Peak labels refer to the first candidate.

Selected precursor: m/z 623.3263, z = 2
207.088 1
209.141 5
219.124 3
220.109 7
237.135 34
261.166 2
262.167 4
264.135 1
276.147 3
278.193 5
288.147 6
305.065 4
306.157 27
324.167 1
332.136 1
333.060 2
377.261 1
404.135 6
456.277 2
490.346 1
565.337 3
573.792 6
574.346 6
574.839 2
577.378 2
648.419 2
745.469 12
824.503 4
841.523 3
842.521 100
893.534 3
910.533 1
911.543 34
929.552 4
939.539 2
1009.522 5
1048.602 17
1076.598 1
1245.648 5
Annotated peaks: 278.193 = y2+ +PR(+6.02), 377.261 = y3+ +V, 490.346 = y4+ +L, 577.378 = y5+ +S, 648.419 = y6+ +A, 745.469 = y7+ +P, 842.521 = y8+ +P, 1009.522 = y9+ +S(+79.97), 573.792 = y10++ +H, 237.135 = b2+ +VH, 404.135 = b3+ +S(+79.97), 261.166 = y2-NH3+, 911.543 = y9-H3PO4+, 456.277 = y9-H3PO4++, 1048.602 = y10-H3PO4+, 219.124 = b2-H2O+, 306.157 = b3-H3PO4+, 209.141 = a2+, 1245.648 = precursor+, 305.065 = int HS(+79.97), 565.337 = int PPASLV
Top hit: VHS(+79.97)PPASLVPR(+6.02), near certain
Chemical formula: C46[13C]6H87N16O17P
Monoisotopic mass: 1244.6374 Da
Precursor mass error: +0.5 ppm
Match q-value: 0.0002
Protein: Mini-chromosome maintenance complex-binding protein (MCMBP, Q9BTE3)
Protein positions: 296-306
Order taken from the database: P10-R11

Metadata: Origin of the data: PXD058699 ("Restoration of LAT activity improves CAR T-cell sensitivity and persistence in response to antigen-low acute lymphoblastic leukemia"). Sample organism: Homo sapiens. Digestion of the proteins employed trypsin. Spectra were acquired on Q Exactive HF-X. Processing: isotope clusters collapsed and converted to charge 1; other peaks left as measured.